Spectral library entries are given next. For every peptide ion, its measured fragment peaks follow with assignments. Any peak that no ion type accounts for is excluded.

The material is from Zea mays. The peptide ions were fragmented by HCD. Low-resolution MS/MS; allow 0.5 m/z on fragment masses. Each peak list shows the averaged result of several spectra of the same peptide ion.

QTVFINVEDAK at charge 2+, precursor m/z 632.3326
129.3:0.52 = y1-H2O; 147.1:0.30 = y1; 200.2:0.11 = y2-H2O; 201.2:0.17 = y2-NH3; 212.2:0.36 = b2-H2O
218.2:0.39 = y2; 230.2:0.27 = b2; 311.2:0.26 = b3-H2O; 329.2:0.11 = b3; 333.3:0.26 = y3
458.3:0.26 = b4-H2O; 459.3:0.28 = b4-NH3; 462.3:0.23 = y4; 561.4:0.26 = y5; 571.4:0.20 = b5-H2O
623.5:0.70 = precursor-H2O++; 658.4:0.19 = y6-NH3; 675.4:1.00 = y6; 676.4:0.20 = y6 iso1; 685.5:0.19 = b6-H2O
788.5:0.61 = y7; 789.6:0.17 = y7 iso1; 935.6:0.81 = y8; 936.6:0.26 = y8 iso1; 1028.6:0.23 = b9-H2O
1034.6:0.42 = y9; 1035.8:0.11 = y9 iso1
Assignment confidence: very high

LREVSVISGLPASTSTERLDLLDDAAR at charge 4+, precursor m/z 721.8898
432.3:0.06 = y4; 547.3:0.02 = y5; 585.5:0.02 = b5; 684.5:0.11 = b6; 685.5:0.05 = b6 iso1
738.1:0.04 = y13++; 773.5:0.05 = y7; 788.7:0.06 = y14++; 797.6:0.04 = b7; 798.7:0.02 = b7 iso1
832.2:0.22 = y15++; 867.7:0.15 = y16++; 888.5:0.01 = y8; 913.7:0.04 = a9; 916.2:1.00 = y17++
941.6:0.30 = b9; 1026.7:0.09 = a10; 1054.7:0.13 = b10; 1055.7:0.06 = b10 iso1
Assignment confidence: very high

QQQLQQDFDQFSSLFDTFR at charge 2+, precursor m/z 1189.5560
175.2:0.28 = y1; 239.2:0.26 = b2-H2O; 240.1:0.47 = b2-NH3; 257.2:0.25 = b2; 322.3:0.13 = y2
367.3:0.25 = b3-H2O; 368.2:1.00 = b3-NH3; 369.2:0.16 = b3-NH3 iso1; 385.3:0.18 = b3; 423.3:0.53 = y3
424.3:0.15 = y3 iso1; 480.3:0.18 = b4-H2O; 481.3:0.32 = b4-NH3; 482.4:0.09 = b4-NH3 iso1; 498.4:0.12 = b4
538.4:0.24 = y4; 608.5:0.16 = b5-H2O; 685.5:0.30 = y5; 686.5:0.14 = y5 iso1; 737.5:0.11 = b6-NH3
798.6:0.17 = y6; 799.6:0.09 = y6 iso1; 851.5:0.11 = b7-H2O; 885.6:0.22 = y7; 886.6:0.13 = y7 iso1
972.6:0.38 = y8; 973.5:0.23 = y8 iso1; 1113.7:0.10 = b9-H2O; 1114.5:0.10 = b9-NH3; 1119.6:0.30 = y9
1120.7:0.18 = y9 iso1; 1180.9:0.45 = precursor-H2O++; 1247.7:0.40 = y10; 1248.7:0.22 = y10 iso1; 1362.7:0.28 = y11
1363.7:0.20 = y11 iso1; 1509.8:0.31 = y12; 1510.9:0.25 = y12 iso1; 1625.0:0.28 = y13; 1625.8:0.21 = y13 iso1
1735.9:0.14 = y14-NH3; 1736.9:0.09 = y14-NH3 iso1; 1753.0:0.17 = y14; 1753.9:0.12 = y14 iso1
Assignment confidence: very high

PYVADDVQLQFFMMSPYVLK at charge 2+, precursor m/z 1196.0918
147.2:0.09 = y1; 233.2:0.69 = a2; 242.2:0.08 = y2-H2O; 244.2:0.11 = b2-NH3; 260.3:0.18 = y2
261.1:1.00 = b2; 332.2:0.11 = a3; 359.4:0.14 = y3; 360.3:0.58 = b3; 361.2:0.12 = b3 iso1
403.2:0.07 = a4; 431.2:0.13 = b4; 529.3:0.09 = b5-NH3; 546.4:0.35 = b5; 547.3:0.10 = b5 iso1
619.5:0.62 = y5; 620.5:0.21 = y5 iso1; 643.3:0.18 = b6-H2O; 661.4:0.40 = b6; 662.5:0.16 = b6 iso1
706.5:0.29 = y6; 707.5:0.12 = y6 iso1; 732.5:0.11 = a7; 760.4:0.14 = b7; 761.4:0.09 = b7 iso1
837.5:0.17 = y7; 838.5:0.12 = y7 iso1; 888.5:0.15 = b8; 889.5:0.09 = b8 iso1; 968.6:0.17 = y8
969.6:0.10 = y8 iso1; 1001.6:0.10 = b9; 1115.7:0.24 = y9; 1116.6:0.17 = y9 iso1; 1129.6:0.08 = b10
1262.7:0.26 = y10; 1263.8:0.19 = y10 iso1; 1373.8:0.14 = y11-NH3; 1374.8:0.09 = y11-NH3 iso1; 1390.8:0.21 = y11
1391.8:0.14 = y11 iso1; 1503.9:0.23 = y12; 1504.9:0.22 = y12 iso1; 1614.9:0.07 = y13-NH3; 1632.0:0.16 = y13
1633.0:0.13 = y13 iso1; 1731.0:0.07 = y14
Assignment confidence: very high